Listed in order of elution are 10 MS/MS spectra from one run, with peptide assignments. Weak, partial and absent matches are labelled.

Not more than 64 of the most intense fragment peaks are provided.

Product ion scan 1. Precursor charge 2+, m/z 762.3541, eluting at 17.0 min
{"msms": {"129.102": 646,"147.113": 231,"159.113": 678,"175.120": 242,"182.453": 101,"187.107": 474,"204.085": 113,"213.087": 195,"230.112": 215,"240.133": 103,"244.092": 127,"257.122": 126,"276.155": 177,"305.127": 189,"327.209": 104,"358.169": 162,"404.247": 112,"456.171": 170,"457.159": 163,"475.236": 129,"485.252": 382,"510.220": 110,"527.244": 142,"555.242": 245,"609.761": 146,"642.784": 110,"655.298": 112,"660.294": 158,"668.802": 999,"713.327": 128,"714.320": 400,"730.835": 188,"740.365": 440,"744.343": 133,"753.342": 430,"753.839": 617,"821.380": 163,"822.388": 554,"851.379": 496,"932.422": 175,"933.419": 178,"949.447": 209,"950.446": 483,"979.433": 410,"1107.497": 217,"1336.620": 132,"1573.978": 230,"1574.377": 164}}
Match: SVTQQQHNDFYR as its M+1 isotope (very strong)
Mods: none
Formula: C65H95N21O22
Theoretical neutral mass: 1521.6961 Da
Share of listed intensity explained: 52%
Cleavages seen: 7 of 11
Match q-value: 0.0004
Peak annotations: a2 at 159.113 | y1 at 175.120 | b2 at 187.107 | internal TQ at 230.112 | internal QQ at 257.122 | internal TQQ at 358.169 | y3 at 485.252 | b5-NH3 at 527.244 | y9-NH3++ at 609.761 | b6-NH3 at 655.298 | y10-NH3++ at 660.294 | y10++ at 668.802 | y5 at 714.320 | parent-NH3++ at 753.342 | parent-NH3++ iso1 at 753.839 | y6 at 851.379 | y7 at 979.433 | y8 at 1107.497 | y10 at 1336.620

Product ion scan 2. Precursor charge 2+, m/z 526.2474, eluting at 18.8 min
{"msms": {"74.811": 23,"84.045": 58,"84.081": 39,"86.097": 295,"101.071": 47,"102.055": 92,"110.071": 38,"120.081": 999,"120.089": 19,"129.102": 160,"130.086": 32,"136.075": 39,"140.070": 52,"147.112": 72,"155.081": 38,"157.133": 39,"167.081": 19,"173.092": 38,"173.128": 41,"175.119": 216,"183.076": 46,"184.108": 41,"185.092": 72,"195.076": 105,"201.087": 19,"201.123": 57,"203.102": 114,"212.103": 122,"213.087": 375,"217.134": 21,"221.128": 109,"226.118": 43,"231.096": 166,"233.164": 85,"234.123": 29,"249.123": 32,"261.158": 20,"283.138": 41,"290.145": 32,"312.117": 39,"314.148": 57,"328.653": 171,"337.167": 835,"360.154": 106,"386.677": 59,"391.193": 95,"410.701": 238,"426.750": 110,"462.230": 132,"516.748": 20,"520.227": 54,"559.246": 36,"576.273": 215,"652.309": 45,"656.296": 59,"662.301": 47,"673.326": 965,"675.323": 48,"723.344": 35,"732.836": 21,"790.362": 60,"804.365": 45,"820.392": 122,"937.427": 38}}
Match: ETFPNATDR as its M+1 isotope (very strong)
Mods: none
Formula: C44H67N13O17
Theoretical neutral mass: 1049.4778 Da
Share of listed intensity explained: 72%
Cleavages seen: 7 of 8
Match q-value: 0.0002
Peak annotations: E-H2O immonium at 84.045 | a1 at 102.055 | F immonium at 120.081 | internal AT-H2O at 155.081 | internal AT at 173.092 | y1 at 175.119 | internal PN-CO at 184.108 | a2 at 203.102 | internal PN at 212.103 | b2-H2O at 213.087 | internal TF-CO at 221.128 | b2 at 231.096 | internal TF at 249.123 | internal PNA at 283.138 | y2 at 290.145 | y6-NH3++ at 328.653 | y6++ at 337.167 | b3-H2O at 360.154 | y3 at 391.193 | y7++ at 410.701 | y4 at 462.230 | y5-NH3 at 559.246 | y5 at 576.273 | y6-NH3 at 656.296 | y6 at 673.326 | y7 at 820.392

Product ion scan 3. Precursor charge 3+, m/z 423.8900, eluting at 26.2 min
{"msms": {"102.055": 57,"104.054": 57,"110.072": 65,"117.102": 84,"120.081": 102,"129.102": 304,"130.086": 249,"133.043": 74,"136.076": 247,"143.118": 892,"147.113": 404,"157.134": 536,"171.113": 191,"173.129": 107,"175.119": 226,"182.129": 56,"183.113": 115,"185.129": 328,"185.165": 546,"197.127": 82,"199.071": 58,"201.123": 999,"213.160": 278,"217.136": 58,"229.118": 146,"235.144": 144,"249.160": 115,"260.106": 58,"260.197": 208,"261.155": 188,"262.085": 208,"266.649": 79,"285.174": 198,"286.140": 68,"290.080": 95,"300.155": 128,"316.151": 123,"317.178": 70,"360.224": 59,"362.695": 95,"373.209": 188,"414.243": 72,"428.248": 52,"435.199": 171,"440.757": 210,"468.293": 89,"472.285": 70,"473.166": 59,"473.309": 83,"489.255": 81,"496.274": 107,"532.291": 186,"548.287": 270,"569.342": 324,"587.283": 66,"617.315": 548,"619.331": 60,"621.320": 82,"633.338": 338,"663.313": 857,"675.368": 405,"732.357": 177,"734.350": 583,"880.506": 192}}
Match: VC(+57.02)EPC(+57.02)HILLK as its M+1 isotope (moderate)
Peak annotations: E immonium at 102.055 | H immonium at 110.072 | y1-H2O at 129.102 | y1-NH3 at 130.086 | C(cam) immonium at 133.043 | y1 at 147.113 | b2 at 260.106 | y2 at 260.197 | y7++ at 440.757 | y8-H2O++ at 496.274 | y7 at 880.506

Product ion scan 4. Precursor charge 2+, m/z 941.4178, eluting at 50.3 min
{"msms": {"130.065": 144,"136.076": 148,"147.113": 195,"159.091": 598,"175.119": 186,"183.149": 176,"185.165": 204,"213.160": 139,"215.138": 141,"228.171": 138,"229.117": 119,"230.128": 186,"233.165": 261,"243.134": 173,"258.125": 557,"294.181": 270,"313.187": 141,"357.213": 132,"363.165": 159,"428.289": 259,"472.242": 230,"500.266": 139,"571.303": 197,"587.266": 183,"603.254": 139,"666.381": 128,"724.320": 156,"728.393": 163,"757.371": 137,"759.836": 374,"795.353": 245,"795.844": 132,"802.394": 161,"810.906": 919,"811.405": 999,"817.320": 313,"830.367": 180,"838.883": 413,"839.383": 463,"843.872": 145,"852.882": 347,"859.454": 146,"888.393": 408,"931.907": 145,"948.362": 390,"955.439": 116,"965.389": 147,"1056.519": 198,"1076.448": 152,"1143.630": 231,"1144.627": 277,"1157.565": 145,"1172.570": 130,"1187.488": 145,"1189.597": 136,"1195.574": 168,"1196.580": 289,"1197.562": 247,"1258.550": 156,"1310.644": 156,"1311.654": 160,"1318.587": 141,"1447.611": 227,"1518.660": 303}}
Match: KVEDDDDMKELEAWAS as its M+1 isotope (very strong)
Mods: none
Formula: C79H121N19O32S
Theoretical neutral mass: 1879.8146 Da
Share of listed intensity explained: 32%
Cleavages seen: 13 of 15
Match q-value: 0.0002
Peak annotations: W immonium at 159.091 | b2 at 228.171 | b3 at 357.213 | y3 at 363.165 | b4 at 472.242 | b5 at 587.266 | b10++ at 603.254 | b12++ at 724.320 | b13++ at 759.836 | b7 at 817.320 | b14-H2O++ at 843.872 | b14++ at 852.882 | b15++ at 888.393 | parent-H2O++ at 931.907 | b8 at 948.362 | b9 at 1076.448 | b10-H2O at 1187.488 | b11 at 1318.587 | b12 at 1447.611 | b13 at 1518.660

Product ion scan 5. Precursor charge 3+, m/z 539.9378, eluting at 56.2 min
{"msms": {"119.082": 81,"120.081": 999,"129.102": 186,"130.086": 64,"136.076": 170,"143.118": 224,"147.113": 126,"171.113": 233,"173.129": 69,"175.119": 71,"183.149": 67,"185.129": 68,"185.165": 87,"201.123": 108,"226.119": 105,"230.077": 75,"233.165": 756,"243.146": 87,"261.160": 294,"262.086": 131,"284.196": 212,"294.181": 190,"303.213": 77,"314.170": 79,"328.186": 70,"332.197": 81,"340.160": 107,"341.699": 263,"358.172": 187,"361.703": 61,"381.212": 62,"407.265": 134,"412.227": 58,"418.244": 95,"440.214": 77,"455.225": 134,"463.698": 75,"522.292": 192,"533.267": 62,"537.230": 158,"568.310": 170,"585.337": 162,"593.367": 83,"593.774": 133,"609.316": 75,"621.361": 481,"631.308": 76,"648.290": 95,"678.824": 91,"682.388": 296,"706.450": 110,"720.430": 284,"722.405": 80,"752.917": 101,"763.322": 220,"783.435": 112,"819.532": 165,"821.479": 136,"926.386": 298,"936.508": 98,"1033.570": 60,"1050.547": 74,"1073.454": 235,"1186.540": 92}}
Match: FLAVLFYDDDDRK as its M+1 isotope (very strong)
Mods: none
Formula: C75H109N17O23
Theoretical neutral mass: 1615.7882 Da
Share of listed intensity explained: 51%
Cleavages seen: 11 of 12
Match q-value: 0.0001
Peak annotations: F immonium at 120.081 | y1-H2O at 129.102 | y1-NH3 at 130.086 | Y immonium at 136.076 | internal AV-CO at 143.118 | y1 at 147.113 | internal AV at 171.113 | internal LA at 185.129 | a2 at 233.165 | b2-H2O at 243.146 | b2 at 261.160 | internal LAV at 284.196 | y2 at 303.213 | b3 at 332.197 | y3 at 418.244 | y7++ at 463.698 | y4 at 533.267 | y8++ at 537.230 | y9++ at 593.774 | y5 at 648.290 | y11++ at 678.824 | y6 at 763.322 | y7 at 926.386 | y8 at 1073.454 | y9 at 1186.540

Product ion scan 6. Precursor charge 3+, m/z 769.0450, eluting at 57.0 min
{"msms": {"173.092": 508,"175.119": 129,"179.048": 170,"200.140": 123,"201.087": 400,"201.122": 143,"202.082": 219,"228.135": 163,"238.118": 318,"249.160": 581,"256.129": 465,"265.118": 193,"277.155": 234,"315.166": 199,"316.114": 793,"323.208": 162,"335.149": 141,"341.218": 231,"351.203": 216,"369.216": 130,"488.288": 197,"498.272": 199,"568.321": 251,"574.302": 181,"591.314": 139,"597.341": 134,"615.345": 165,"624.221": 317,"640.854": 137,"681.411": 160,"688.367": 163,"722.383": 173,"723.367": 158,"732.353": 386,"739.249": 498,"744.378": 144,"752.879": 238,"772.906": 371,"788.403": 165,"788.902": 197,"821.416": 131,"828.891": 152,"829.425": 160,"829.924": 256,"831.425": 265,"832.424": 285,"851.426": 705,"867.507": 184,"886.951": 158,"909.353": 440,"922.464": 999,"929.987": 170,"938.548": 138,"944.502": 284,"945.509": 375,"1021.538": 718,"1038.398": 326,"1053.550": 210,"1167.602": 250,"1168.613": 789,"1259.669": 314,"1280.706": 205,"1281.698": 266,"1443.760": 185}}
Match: AEDMSNLTYLNDASVLH(+57.02)NLK (moderate)
Peak annotations: a2 at 173.092 | b2 at 201.087 | internal SNL at 315.166 | b3 at 316.114 | y4 at 568.321 | y11++ at 640.854 | y5 at 681.411 | y12++ at 722.383 | y13++ at 772.906 | y7 at 867.507 | y16++ at 929.987 | y8 at 938.548 | y10 at 1167.602 | y11 at 1280.706 | y11 iso1 at 1281.698 | y12 at 1443.760

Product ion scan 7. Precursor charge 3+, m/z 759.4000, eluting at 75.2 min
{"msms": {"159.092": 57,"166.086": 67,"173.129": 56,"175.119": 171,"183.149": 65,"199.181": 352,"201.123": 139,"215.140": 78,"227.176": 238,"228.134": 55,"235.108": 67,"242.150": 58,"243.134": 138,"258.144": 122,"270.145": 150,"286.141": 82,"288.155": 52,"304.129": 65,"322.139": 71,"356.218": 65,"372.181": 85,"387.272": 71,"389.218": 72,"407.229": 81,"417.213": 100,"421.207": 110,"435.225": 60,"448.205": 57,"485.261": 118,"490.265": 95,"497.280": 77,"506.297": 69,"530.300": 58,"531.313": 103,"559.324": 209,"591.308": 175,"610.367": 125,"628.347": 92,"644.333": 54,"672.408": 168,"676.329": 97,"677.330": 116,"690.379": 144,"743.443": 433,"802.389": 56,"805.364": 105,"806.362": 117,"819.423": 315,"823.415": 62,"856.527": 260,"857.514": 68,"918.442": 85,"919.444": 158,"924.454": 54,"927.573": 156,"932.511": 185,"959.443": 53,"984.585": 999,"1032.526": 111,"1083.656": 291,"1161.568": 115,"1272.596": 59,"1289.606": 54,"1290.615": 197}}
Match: ILGTMETLQENLIEVTSGQAK as its M+1 isotope (strong)
Mods: none
Formula: C97H167N25O35S
Theoretical neutral mass: 2274.1777 Da
Share of listed intensity explained: 23%
Cleavages seen: 6 of 20
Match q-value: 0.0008
Peak annotations: a2 at 199.181 | y2-NH3 at 201.123 | b2 at 227.176 | internal VTS-H2O at 270.145 | internal VTS at 288.155 | internal LIE at 356.218 | y5 at 490.265 | y6 at 591.308 | y7 at 690.379 | y8-NH3 at 802.389 | y8 at 819.423 | y9 at 932.511

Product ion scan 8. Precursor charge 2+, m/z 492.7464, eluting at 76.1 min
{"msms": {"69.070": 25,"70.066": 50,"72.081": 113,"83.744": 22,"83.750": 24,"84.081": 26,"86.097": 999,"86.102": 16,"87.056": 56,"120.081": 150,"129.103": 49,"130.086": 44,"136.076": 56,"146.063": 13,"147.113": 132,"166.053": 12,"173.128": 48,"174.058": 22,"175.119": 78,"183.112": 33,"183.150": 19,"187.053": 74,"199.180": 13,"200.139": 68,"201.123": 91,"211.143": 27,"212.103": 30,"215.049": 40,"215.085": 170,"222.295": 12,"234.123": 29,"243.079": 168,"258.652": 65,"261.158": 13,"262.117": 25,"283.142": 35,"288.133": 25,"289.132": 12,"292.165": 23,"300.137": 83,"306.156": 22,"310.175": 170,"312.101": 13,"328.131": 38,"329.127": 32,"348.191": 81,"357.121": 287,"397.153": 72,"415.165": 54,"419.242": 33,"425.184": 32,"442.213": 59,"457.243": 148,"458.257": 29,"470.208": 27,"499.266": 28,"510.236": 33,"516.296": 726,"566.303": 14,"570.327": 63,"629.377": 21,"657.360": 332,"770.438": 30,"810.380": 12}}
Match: C(+39.99)AISLFYK (moderate)
Peak annotations: K-NH3 immonium at 84.081 | L/I immonium at 86.097 | F immonium at 120.081 | y1-H2O at 129.103 | y1-NH3 at 130.086 | Y immonium at 136.076 | y1 at 147.113 | internal IS-CO at 173.128 | internal IS-H2O at 183.112 | a2 at 187.053 | internal IS at 201.123 | b2 at 215.049 | internal LF at 261.158 | y2-H2O at 292.165 | a3 at 300.137 | y2 at 310.175 | b3 at 328.131 | internal SLF at 348.191 | b4-H2O at 397.153 | b4 at 415.165 | y3 at 457.243 | b5-H2O at 510.236 | y4 at 570.327 | y5 at 657.360 | y6 at 770.438

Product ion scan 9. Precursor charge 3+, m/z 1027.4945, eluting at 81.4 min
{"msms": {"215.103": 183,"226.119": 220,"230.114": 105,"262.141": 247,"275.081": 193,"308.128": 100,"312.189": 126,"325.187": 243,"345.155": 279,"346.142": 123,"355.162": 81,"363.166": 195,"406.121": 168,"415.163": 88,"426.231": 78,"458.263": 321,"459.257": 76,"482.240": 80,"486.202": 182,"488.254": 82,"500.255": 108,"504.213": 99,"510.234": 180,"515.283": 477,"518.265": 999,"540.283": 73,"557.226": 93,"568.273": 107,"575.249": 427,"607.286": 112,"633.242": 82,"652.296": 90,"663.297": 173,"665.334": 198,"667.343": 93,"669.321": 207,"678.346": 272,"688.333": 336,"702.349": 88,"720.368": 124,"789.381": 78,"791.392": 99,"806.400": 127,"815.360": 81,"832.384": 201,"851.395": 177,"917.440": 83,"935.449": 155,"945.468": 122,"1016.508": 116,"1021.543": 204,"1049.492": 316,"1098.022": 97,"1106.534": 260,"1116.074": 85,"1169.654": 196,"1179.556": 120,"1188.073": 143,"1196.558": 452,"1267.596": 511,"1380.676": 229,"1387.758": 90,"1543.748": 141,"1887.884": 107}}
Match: DVMSAALYP(+15.99)QVTNEYLAFNEQYGPVDK as its M+2 isotope (strong)
Mods: oxidation on P9
Formula: C138H204N32O46S
Theoretical neutral mass: 3077.4328 Da
Share of listed intensity explained: 53%
Cleavages seen: 18 of 26
Peak annotations: b2 at 215.103 | internal SAA at 230.114 | y2 at 262.141 | b3 at 346.142 | b4-H2O at 415.163 | y4 at 458.263 | b5-H2O at 486.202 | b5 at 504.213 | y5 at 515.283 | internal LYP(+15.99)Q at 518.265 | b6 at 575.249 | y6 at 678.346 | b7 at 688.333 | y7-NH3 at 789.381 | y7 at 806.400 | b8 at 851.395 | y8-H2O at 917.440 | y8 at 935.449 | y9 at 1049.492 | y10 at 1196.558 | y11 at 1267.596 | y12 at 1380.676 | y13 at 1543.748 | y16 at 1887.884

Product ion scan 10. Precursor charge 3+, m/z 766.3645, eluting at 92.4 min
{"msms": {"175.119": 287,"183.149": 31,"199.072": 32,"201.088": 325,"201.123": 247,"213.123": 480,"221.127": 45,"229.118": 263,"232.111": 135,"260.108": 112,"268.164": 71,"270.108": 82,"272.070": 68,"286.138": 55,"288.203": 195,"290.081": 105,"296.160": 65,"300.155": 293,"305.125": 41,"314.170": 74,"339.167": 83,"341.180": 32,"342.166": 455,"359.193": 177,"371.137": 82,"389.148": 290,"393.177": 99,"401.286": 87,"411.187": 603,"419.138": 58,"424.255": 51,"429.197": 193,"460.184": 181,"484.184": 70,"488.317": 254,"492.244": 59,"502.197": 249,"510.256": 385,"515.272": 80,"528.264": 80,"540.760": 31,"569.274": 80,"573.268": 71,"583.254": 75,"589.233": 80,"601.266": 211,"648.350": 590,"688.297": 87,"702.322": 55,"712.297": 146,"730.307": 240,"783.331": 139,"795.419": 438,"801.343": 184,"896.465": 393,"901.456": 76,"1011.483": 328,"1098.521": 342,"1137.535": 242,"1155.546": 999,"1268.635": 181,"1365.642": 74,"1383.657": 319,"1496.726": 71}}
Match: (+27.99)-IAEC(+57.02)VEAIDIGSDTFC(+57.02)SLIR (strong)
Mods: formylation on the N-terminus, carbamidomethylation on C4 and carbamidomethylation on C16
Formula: C97H157N25O35S2
Theoretical neutral mass: 2296.0715 Da
Share of listed intensity explained: 77%
Cleavages seen: 17 of 19
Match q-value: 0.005
Peak annotations: y1 at 175.119 | internal AE at 201.088 | internal SL at 201.123 | b2 at 213.123 | internal VE at 229.118 | internal C(+57.02)V-CO at 232.111 | internal C(+57.02)V at 260.108 | internal EC(+57.02)-H2O at 272.070 | internal DIG at 286.138 | y2 at 288.203 | internal EC(+57.02) at 290.081 | internal VEA at 300.155 | a3 at 314.170 | b3 at 342.166 | internal EC(+57.02)V-H2O at 371.137 | internal EC(+57.02)V at 389.148 | y3 at 401.286 | internal EAID at 429.197 | internal AEC(+57.02)V at 460.184 | b4-H2O at 484.184 | y4 at 488.317 | b4 at 502.197 | y9-H2O++ at 540.760 | y10-H2O++ at 569.274 | a5 at 573.268 | b5-H2O at 583.254 | b5 at 601.266 | y5 at 648.350 | b6-H2O at 712.297 | b6 at 730.307 | b7-H2O at 783.331 | y6 at 795.419 | b7 at 801.343 | y7 at 896.465 | y9 at 1098.521 | y10-H2O at 1137.535 | y10 at 1155.546 | y11 at 1268.635 | y12-H2O at 1365.642 | y12 at 1383.657

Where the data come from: Source species: Psylliodes chrysocephalus. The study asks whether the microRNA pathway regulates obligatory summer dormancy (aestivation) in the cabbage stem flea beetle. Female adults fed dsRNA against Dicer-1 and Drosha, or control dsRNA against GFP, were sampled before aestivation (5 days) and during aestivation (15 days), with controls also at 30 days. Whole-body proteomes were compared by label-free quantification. Experimental condition: material: whole body, adult females (pool of 4). Digestion was done with trypsin. Run on Q Exactive, fragmented with HCD.